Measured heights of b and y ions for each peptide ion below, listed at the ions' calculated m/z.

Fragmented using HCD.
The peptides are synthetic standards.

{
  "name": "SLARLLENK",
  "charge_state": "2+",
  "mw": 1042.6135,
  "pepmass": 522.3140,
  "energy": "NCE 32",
  "peaks": [[147.113, 30, "y1"], [201.123, 16, "b2"], [261.156, 54, "y2"], [272.160, 2, "b3"], [327.719, 1, "b6++"], [390.198, 6, "y3"], [422.256, 8, "y7++"], [428.262, 12, "b4"], [449.261, 1, "b8++"], [478.798, 4, "y8++"], [503.282, 5, "y4"], [541.346, 11, "b5"], [616.366, 3, "y5"], [654.430, 36, "b6"], [772.468, 4, "y6"], [783.472, 100, "b7"], [843.505, 26, "y7"], [897.515, 39, "b8"]]
}

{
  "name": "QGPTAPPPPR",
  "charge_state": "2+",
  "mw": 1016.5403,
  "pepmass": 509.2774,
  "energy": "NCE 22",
  "peaks": [[175.119, 1, "y1"], [186.087, 2, "b2"], [272.172, 1, "y2"], [282.169, 10, "y5++"], [283.140, 1, "b3"], [317.687, 1, "y6++"], [369.224, 3, "y3"], [384.188, 1, "b4"], [416.737, 22, "y8++"], [445.248, 2, "y9++"], [455.225, 20, "b5"], [466.277, 6, "y4"], [552.278, 1, "b6"], [563.330, 100, "y5"], [634.367, 6, "y6"], [649.330, 1, "b7"], [735.415, 1, "y7"], [746.383, 1, "b8"], [832.468, 4, "y8"], [889.489, 1, "y9"]]
}

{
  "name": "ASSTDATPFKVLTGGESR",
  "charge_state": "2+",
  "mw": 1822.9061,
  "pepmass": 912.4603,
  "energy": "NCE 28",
  "peaks": [[159.076, 1, "b2"], [175.119, 3, "y1"], [262.151, 20, "y2"], [448.215, 2, "y4"], [462.183, 8, "b5"], [505.237, 11, "y5"], [533.220, 7, "b6"], [595.830, 15, "y11++"], [606.284, 15, "y6"], [634.268, 9, "b7"], [646.354, 11, "y12++"], [681.872, 22, "y13++"], [719.368, 26, "y7"], [739.386, 4, "y14++"], [789.910, 6, "y15++"], [818.437, 24, "y8"], [833.426, 15, "y16++"], [876.942, 8, "y17++"], [878.389, 2, "b9"], [946.532, 9, "y9"], [1006.484, 2, "b10"], [1093.600, 3, "y10"], [1105.552, 14, "b11"], [1190.653, 100, "y11"], [1218.636, 4, "b12"], [1291.700, 17, "y12"], [1362.738, 7, "y13"], [1477.765, 2, "y14"], [1562.770, 5, "b16"]]
}

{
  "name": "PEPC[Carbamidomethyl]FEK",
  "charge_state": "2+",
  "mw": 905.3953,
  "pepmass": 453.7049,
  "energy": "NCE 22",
  "peaks": [[147.113, 3, "y1"], [227.103, 55, "b2"], [276.155, 1, "y2"], [324.155, 1, "b3"], [340.657, 8, "y5++"], [423.224, 2, "y3"], [484.186, 1, "b4"], [583.254, 1, "y4"], [631.254, 1, "b5"], [680.307, 100, "y5"], [760.297, 3, "b6"], [809.350, 7, "y6"]]
}

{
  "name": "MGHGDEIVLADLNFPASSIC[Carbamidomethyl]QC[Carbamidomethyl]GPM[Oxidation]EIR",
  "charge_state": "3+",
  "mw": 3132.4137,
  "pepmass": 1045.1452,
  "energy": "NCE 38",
  "peaks": [[175.119, 43, "y1"], [288.203, 42, "y2"], [326.128, 17, "b3"], [383.150, 10, "b4"], [417.246, 14, "y3"], [420.189, 8, "b8++"], [476.731, 4, "b9++"], [498.177, 21, "b5"], [569.763, 10, "b11++"], [627.219, 53, "b6"], [661.334, 9, "y5"], [718.355, 24, "y6"], [740.303, 82, "b7"], [811.360, 16, "y14++"], [839.372, 100, "b8"], [878.386, 19, "y7"], [952.456, 36, "b9"], [1006.444, 10, "y8"], [1023.493, 17, "b10"], [1138.520, 40, "b11"], [1166.475, 20, "y9"], [1251.604, 6, "b12"], [1365.647, 9, "b13"], [1453.623, 7, "y12"], [1512.715, 6, "b14"], [1621.713, 10, "y14"]]
}

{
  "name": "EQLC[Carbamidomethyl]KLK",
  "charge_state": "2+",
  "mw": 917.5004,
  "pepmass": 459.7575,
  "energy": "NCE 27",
  "peaks": [[147.113, 94, "y1"], [258.108, 38, "b2"], [260.197, 22, "y2"], [331.207, 29, "y5++"], [388.292, 29, "y3"], [395.236, 19, "y6++"], [548.323, 93, "y4"], [661.407, 100, "y5"], [772.402, 27, "b6"], [789.465, 24, "y6"]]
}